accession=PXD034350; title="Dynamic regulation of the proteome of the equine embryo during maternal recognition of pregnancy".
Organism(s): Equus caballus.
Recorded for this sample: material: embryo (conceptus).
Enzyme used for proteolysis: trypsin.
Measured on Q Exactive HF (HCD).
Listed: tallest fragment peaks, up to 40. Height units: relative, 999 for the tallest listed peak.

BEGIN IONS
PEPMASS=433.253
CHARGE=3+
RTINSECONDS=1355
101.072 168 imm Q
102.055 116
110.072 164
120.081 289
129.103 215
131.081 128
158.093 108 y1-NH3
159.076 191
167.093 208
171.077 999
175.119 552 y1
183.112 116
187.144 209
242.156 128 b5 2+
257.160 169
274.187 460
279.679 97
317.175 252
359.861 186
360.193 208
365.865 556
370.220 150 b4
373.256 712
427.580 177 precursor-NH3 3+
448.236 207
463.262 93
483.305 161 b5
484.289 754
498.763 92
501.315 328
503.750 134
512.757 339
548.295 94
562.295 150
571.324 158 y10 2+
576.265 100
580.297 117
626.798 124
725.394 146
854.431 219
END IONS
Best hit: RAAALQE(+57.02)GLRR (prob. 0.45); or anything else (prob. 0.55)